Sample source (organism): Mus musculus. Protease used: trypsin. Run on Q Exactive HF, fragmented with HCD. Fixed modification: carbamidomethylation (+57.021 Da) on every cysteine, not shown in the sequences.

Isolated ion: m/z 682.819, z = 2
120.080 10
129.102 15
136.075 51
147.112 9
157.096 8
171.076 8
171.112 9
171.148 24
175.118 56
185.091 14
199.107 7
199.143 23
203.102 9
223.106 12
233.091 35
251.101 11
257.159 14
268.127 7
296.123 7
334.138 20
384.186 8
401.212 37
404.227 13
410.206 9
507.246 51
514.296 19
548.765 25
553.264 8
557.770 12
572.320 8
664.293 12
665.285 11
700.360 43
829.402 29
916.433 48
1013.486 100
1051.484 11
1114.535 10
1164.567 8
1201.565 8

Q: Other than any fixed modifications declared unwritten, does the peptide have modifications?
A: The answer is no.

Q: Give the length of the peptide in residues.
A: 12 amino acid residues.

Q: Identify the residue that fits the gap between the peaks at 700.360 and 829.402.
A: The observed gap, 129.042, agrees with the residue mass of glutamate (E), 129.043.

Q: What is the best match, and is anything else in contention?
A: YSTPSEGEIPER
Certainty: confident

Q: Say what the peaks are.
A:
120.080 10 none
129.102 15 none
136.075 51 imm Y
147.112 9 none
157.096 8 internal PS-CO
171.076 8 none
171.112 9 internal TP-CO
171.148 24 none
175.118 56 y(1)
185.091 14 internal PS
199.107 7 internal TP
199.143 23 none
203.102 9 none
223.106 12 a(2)
233.091 35 b(2)-H2O
251.101 11 b(2)
257.159 14 none
268.127 7 none
296.123 7 none
334.138 20 b(3)-H2O
384.186 8 y(3)-NH3
401.212 37 y(3)
404.227 13 none
410.206 9 none
507.246 51 y(9)^2+
514.296 19 y(4)
548.765 25 y(10)-H2O^2+
553.264 8 none
557.770 12 y(10)^2+
572.320 8 none
664.293 12 none
665.285 11 none
700.360 43 y(6)
829.402 29 y(7)
916.433 48 y(8)
1013.486 100 y(9)
1051.484 11 none
1114.535 10 y(10)
1164.567 8 none
1201.565 8 y(11)

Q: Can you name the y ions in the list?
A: y1, y3, y4, y6, y7, y8, y9, y10 and y11.

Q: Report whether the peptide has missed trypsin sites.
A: Zero.